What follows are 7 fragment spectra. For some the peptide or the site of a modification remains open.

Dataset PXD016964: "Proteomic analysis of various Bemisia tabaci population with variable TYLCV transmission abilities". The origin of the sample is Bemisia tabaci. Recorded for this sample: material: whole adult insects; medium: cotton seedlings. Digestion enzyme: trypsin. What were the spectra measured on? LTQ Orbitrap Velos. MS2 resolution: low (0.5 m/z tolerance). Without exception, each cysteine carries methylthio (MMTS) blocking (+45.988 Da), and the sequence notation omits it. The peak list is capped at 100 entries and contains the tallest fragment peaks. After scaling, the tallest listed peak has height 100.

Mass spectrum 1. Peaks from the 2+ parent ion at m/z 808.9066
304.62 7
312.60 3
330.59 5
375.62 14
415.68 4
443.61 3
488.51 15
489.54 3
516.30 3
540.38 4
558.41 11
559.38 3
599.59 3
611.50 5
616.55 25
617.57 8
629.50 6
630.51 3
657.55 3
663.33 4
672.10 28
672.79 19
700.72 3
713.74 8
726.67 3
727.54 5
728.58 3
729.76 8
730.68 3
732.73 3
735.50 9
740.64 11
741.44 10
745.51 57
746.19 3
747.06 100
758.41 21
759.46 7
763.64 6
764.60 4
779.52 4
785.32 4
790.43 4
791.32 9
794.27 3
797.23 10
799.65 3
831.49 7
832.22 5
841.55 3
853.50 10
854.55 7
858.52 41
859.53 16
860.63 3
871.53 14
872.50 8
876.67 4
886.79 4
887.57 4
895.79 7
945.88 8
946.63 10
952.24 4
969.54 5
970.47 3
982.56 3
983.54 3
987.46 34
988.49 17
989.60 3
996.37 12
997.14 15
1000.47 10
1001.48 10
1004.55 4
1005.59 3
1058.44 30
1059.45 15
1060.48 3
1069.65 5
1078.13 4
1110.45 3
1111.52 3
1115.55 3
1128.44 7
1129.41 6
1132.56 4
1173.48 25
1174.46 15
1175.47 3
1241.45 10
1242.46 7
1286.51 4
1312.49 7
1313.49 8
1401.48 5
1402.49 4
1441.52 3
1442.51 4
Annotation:
488.51	y4
616.55	y5
745.51	y6
858.52	y7
987.46	y8
1058.44	y9
1173.48	y10
558.41	b5
629.50	b6
758.41	b7
871.53	b8
1000.47	b9
1241.45	b11
841.55	y7-NH3
969.54	y8-H2O
540.38	b5-H2O
611.50	b6-H2O
853.50	b8-H2O
982.56	b9-H2O
1111.52	b10-NH3
489.54	y4 isotope
559.38	b5 isotope
617.57	y5 isotope
630.51	b6 isotope
759.46	b7 isotope
854.55	b8-H2O isotope
859.53	y7 isotope
872.50	b8 isotope
988.49	y8 isotope
1059.45	y9 isotope
1174.46	y10 isotope
1242.46	b11 isotope
Sequence: LTDLDAEIEQLAER picked at isotope +1
Match confidence: 90%
Modified residues: none; Observed mass: 1615.799 Da (M+1 peak)

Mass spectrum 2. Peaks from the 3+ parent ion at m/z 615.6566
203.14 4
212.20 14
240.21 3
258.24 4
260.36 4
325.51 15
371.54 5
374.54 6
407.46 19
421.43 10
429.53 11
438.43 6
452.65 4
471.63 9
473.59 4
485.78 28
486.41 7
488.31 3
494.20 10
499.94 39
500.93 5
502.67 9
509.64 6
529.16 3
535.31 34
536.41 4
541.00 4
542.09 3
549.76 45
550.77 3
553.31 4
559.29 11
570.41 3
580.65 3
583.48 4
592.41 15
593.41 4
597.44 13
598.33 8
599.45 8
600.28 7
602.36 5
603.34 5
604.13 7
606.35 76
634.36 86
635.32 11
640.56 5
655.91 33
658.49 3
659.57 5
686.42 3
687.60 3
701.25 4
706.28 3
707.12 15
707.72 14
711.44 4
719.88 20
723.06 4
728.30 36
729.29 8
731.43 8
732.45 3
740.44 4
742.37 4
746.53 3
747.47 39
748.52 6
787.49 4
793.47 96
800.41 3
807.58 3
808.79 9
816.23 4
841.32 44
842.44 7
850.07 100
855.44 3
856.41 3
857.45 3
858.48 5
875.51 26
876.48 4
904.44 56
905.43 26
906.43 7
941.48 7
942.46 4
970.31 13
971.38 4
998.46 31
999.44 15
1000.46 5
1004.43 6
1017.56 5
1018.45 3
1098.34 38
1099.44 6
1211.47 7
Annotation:
535.31	y4
634.36	y5
747.47	y6
875.51	y7
502.67	y8++
559.29	y9++
723.06	y12++
808.79	y14++
529.16	b5
728.30	b7
841.32	b8
421.43	b8++
970.31	b9
485.78	b9++
1098.34	b10
549.76	b10++
1211.47	b11
606.35	b11++
655.91	b12++
719.88	b13++
793.47	b14++
850.07	b15++
858.48	y7-NH3
597.44	b11-H2O++
536.41	y4 isotope
635.32	y5 isotope
729.29	b7 isotope
748.52	y6 isotope
842.44	b8 isotope
876.48	y7 isotope
971.38	b9 isotope
1099.44	b10 isotope
Sequence: MN(-nh3)GDKAQIEQIVQFLK
Match confidence: 75%
Observed mass: 1843.948 Da

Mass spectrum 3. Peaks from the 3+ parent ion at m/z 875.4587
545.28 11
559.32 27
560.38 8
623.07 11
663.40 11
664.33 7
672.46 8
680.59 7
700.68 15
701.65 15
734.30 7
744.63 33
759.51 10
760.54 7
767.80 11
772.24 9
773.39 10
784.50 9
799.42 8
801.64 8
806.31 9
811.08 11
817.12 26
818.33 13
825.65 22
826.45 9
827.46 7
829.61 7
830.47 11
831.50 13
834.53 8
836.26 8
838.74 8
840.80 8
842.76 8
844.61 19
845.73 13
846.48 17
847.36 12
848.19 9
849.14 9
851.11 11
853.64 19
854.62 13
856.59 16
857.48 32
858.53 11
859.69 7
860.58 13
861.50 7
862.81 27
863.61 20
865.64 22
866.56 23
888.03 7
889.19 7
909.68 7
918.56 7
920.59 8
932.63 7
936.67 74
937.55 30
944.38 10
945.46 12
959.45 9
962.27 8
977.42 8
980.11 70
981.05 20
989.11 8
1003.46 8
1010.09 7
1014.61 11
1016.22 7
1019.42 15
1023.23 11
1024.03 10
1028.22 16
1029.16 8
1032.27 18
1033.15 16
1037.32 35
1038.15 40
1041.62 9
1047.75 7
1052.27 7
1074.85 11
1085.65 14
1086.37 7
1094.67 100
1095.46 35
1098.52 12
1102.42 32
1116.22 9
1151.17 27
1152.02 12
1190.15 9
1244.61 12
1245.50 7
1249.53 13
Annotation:
559.32	y5
672.46	y6
759.51	y7
846.48	y8
959.45	y9
1244.61	y12
623.07	y12++
744.63	y14++
844.61	y16++
888.03	y17++
936.67	y18++
980.11	y19++
1037.32	y20++
1094.67	y21++
1151.17	y22++
932.63	b18++
734.30	b7-NH3
560.38	y5 isotope
1245.50	y12 isotope
Sequence: SSFLNDSPSSLSRPSTLSSLPSSLR picked at isotope +2
Match confidence: 99%
Modified residues: none; Observed mass: 2623.354 Da (M+2 peak)

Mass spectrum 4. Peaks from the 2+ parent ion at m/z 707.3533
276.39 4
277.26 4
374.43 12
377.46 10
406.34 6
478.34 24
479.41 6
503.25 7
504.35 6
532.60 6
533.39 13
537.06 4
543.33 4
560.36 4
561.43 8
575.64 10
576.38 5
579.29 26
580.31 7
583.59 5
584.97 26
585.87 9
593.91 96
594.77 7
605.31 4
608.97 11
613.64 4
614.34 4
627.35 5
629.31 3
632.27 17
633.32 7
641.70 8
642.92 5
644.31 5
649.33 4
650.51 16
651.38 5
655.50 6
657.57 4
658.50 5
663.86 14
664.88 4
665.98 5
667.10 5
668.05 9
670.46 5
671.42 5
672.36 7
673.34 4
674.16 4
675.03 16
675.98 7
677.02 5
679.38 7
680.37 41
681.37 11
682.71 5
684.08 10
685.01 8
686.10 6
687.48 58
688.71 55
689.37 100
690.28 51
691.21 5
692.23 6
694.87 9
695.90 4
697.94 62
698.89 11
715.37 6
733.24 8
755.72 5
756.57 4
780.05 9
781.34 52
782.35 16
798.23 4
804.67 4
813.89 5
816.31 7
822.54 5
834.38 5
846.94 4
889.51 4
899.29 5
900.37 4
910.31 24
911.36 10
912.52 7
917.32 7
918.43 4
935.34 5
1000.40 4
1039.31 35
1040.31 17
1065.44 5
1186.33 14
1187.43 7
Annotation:
478.34	y4
579.29	y5
680.37	y6
781.34	y7
910.31	y8
1039.31	y9
1186.33	y10
593.91	y10++
650.51	y11++
374.43	b3
503.25	b4
632.27	b5
733.24	b6
834.38	b7
935.34	b8
584.97	y10-H2O++
614.34	b5-H2O
715.37	b6-H2O
816.31	b7-H2O
917.32	b8-H2O
697.94	precursor-H2O++
479.41	y4 isotope
580.31	y5 isotope
633.32	b5 isotope
681.37	y6 isotope
782.35	y7 isotope
911.36	y8 isotope
918.43	b8-H2O isotope
1040.31	y9 isotope
1187.43	y10 isotope
Sequence: LLM(ox)EETTTTTTR picked at isotope +1
Match confidence: 99%
Modified residues: oxidation on M3; Observed mass: 1412.692 Da (M+1 peak)

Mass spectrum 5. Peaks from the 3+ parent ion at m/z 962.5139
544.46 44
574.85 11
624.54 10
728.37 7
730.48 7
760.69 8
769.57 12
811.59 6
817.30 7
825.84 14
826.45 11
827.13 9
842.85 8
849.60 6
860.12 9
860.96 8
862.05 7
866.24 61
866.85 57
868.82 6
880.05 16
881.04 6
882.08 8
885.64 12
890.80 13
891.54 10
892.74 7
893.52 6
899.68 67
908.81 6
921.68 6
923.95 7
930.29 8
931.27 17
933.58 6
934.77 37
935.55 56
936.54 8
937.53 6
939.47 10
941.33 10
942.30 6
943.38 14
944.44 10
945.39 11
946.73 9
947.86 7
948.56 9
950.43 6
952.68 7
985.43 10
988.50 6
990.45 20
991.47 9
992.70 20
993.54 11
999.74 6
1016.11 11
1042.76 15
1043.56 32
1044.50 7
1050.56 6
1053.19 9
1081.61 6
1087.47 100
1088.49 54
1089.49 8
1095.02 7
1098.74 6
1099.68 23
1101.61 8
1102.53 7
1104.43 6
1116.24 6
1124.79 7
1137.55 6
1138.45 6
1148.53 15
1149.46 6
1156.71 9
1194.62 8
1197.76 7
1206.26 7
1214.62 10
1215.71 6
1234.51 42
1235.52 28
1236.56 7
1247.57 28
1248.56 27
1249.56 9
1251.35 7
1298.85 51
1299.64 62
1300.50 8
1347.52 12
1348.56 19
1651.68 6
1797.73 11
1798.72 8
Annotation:
730.48	y6
990.45	y8
1087.47	y9
544.46	y9++
1234.51	y10
1347.52	y11
1137.55	y19++
1194.62	y20++
943.38	y24+++
769.57	b14++
825.84	b15++
1797.73	b16
899.68	b16++
1299.64	b23++
991.47	y8 isotope
1088.49	y9 isotope
1235.52	y10 isotope
1798.72	b16 isotope
Sequence: GKDVPNPIINFNEVIFPPYVVDEIR picked at isotope +1
Match confidence: 60%
Next best: GKDVPN(deam)PIINFNEVIFPPYVVDEIR - 15%; GKDVPNPIINFN(deam)EVIFPPYVVDEIR - 10%
The extra dalton could be deamidation or an isotope peak.
Observed mass: 2884.520 Da (M+1 peak)

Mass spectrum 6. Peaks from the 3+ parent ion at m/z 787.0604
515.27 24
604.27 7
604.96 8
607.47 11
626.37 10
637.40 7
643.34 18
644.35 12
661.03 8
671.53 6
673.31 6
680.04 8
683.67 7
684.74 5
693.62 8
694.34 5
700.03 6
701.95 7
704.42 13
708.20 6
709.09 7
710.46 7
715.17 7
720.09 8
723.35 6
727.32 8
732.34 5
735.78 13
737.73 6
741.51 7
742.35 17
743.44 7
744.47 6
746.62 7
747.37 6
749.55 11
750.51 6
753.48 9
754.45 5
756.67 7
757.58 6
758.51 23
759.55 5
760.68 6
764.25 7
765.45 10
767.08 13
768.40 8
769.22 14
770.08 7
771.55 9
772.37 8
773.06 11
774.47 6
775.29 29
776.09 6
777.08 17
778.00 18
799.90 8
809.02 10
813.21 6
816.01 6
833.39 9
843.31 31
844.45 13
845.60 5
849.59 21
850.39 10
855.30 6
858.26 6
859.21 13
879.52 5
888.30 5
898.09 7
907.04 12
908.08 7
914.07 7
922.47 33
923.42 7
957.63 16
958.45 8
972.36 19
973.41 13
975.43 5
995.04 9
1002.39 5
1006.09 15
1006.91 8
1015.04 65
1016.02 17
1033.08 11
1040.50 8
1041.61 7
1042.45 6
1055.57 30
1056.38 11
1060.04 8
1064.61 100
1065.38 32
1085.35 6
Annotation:
515.27	y5
643.34	y6
742.35	y7
843.31	y8
972.36	y9
607.47	y11++
735.78	y13++
907.04	y16++
957.63	y17++
1015.04	y18++
1064.61	y19++
888.30	b8
758.51	b13++
809.02	b14++
922.47	b16++
1055.57	y19-H2O++
743.44	y7 isotope
844.45	y8 isotope
973.41	y9 isotope
Sequence: TEVDTNEVEQKLETVQPAAEK picked at isotope +1
Match confidence: 99%
Modified residues: none; Observed mass: 2358.159 Da (M+1 peak)

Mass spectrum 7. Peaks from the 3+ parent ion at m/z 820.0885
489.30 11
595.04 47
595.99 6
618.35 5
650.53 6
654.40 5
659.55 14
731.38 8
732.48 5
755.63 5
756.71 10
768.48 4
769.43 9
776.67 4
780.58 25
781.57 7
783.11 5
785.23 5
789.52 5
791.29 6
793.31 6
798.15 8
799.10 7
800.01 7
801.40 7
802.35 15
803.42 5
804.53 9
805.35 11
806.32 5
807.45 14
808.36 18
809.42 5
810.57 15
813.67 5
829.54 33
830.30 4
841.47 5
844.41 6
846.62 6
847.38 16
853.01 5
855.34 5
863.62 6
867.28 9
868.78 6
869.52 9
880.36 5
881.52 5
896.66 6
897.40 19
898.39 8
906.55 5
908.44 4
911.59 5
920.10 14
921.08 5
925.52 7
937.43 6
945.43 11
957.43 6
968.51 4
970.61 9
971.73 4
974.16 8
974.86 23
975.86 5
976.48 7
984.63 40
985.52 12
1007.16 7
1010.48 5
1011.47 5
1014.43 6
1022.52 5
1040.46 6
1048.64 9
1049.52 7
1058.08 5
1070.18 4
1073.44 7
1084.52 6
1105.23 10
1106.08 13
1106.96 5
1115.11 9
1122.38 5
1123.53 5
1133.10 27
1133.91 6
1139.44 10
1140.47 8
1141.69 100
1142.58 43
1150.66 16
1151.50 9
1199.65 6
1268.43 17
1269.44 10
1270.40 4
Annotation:
489.30	y4
618.35	y5
731.38	y6
844.41	y7
945.43	y8
595.04	y10++
659.55	y11++
780.58	y13++
1115.11	y19++
1150.66	y20++
654.40	b6
768.48	b7
897.40	b8
1010.48	b9
1139.44	b10
1268.43	b11
756.71	b13++
920.10	b16++
984.63	b17++
1048.64	b18++
1141.69	b20++
732.48	y6 isotope
898.39	b8 isotope
1140.47	b10 isotope
1269.44	b11 isotope
Sequence: RANALQNELEESRTLLEQADR picked at isotope +2
Match confidence: 98%
Modified residues: none; Observed mass: 2457.244 Da (M+2 peak)